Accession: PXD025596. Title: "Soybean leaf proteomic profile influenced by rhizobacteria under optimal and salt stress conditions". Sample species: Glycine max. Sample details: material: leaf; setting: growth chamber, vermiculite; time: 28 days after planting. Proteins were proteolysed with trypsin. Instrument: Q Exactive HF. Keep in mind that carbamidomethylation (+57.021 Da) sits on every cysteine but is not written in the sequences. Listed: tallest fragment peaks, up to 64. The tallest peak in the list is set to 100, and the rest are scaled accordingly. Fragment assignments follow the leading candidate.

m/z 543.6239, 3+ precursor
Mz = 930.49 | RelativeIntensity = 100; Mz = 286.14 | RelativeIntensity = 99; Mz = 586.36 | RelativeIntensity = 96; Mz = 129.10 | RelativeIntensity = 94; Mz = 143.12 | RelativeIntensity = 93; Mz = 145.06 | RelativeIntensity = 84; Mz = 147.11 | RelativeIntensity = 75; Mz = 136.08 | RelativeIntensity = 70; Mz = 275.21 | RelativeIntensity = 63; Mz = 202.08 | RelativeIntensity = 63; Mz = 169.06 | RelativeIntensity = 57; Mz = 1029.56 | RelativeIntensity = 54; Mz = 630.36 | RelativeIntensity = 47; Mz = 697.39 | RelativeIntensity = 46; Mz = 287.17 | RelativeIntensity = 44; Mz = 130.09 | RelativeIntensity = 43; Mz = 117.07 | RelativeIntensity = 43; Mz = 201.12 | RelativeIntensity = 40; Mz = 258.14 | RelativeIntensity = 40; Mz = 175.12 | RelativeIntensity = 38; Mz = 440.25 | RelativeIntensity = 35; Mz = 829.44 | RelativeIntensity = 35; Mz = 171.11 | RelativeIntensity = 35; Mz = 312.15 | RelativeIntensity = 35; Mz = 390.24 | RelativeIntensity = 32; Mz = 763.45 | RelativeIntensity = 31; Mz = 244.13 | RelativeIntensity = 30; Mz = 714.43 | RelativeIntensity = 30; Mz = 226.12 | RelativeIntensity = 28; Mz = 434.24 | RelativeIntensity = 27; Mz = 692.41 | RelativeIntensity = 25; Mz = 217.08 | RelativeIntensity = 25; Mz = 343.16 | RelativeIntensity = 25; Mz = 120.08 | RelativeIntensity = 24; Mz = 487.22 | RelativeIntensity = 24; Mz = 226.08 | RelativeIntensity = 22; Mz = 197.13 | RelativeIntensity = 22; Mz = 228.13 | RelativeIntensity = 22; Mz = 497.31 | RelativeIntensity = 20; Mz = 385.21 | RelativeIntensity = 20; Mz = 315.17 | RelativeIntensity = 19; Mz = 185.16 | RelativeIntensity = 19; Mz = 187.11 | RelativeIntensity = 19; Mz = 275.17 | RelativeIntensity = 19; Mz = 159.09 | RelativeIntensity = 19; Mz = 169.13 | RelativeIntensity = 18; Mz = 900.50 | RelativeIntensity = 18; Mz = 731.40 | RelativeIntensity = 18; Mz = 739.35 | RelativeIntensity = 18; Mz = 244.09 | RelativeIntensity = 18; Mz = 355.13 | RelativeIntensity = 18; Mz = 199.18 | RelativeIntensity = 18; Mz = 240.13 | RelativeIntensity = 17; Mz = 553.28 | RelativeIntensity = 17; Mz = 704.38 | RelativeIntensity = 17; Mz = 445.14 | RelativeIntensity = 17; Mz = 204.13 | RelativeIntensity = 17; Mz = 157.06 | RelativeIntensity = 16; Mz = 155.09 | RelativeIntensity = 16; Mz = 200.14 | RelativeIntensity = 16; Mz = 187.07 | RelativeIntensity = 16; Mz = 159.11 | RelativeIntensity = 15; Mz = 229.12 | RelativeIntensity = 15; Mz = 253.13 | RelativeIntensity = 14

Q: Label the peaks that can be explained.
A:
y1 +K 147.11
y2 +K 275.21
y3 +D 390.24
y5 +PV 586.36
y7 +DQ 829.44
y8 +T 930.49
y9 +V 1029.56
b2 +SG 145.06
b3 +G 202.08
b4 +I 315.17
b6 +GD 487.22
y1-H2O 129.10
y1-NH3 130.09
y3-NH3++ 187.11
y6-NH3 697.39
a2 117.07
a4 287.17
internal GGI 228.13
internal IGD 286.14
internal PVD 312.15
internal GIGD 343.16
internal GDIV 385.21

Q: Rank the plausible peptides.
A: SGGIGDIVTDQPVDKK
Certainty: 0.99

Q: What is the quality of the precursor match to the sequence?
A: The calculated m/z equals 543.6212; accordingly, the error equals +5.0 ppm.

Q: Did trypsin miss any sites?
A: 1 missed: after K15.